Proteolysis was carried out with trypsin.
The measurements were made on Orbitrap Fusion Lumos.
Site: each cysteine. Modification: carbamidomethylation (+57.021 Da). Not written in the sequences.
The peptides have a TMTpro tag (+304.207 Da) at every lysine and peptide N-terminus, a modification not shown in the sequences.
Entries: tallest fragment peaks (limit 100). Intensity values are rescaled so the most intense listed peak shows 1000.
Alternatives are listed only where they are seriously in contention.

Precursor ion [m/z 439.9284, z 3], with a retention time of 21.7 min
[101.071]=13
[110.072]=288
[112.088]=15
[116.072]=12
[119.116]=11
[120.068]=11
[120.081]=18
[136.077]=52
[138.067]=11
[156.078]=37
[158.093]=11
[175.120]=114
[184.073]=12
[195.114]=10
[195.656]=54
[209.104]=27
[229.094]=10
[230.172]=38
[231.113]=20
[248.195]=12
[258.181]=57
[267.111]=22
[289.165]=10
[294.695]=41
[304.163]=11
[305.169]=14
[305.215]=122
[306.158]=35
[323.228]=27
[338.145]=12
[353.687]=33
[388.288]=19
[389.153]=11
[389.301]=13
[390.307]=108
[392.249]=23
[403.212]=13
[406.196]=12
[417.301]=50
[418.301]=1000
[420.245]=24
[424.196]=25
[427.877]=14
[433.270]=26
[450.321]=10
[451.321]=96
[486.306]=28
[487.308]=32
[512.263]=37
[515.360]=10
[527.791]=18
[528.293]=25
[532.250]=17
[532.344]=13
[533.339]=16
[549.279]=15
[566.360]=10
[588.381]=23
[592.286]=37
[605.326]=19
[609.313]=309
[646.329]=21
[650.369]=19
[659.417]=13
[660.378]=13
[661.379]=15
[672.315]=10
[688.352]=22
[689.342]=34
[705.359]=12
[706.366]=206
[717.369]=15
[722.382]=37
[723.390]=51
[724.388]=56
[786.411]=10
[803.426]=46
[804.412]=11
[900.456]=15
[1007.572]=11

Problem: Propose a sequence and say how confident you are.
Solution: IPPPPAHER (99%)

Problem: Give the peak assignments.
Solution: 175.120 [y_1] | 304.163 [y_2] | 512.263 [y_4] | 609.313 [y_5] | 706.366 [y_6] | 353.687 [y_6++] | 803.426 [y_7] | 418.301 [b_1] | 515.360 [b_2] | 158.093 [y_1-NH3] | 424.196 [y_3-NH3] | 592.286 [y_5-NH3] | 688.352 [y_6-H2O] | 689.342 [y_6-NH3] | 390.307 [a_1] | 195.114 [internal PP] | 209.104 [internal AH] | 267.111 [internal HE] | 306.158 [internal PAH] | 338.145 [internal AHE] | 403.212 [internal PPAH] | 532.250 [internal PPAHE] | 110.072 [immonium H] | 112.088 [immonium R-NH3] | 305.215 [whole tag]

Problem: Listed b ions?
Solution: b1 and b2.

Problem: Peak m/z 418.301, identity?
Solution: Peak m/z 418.301 -> b_1: the first residue (I), charge 1+.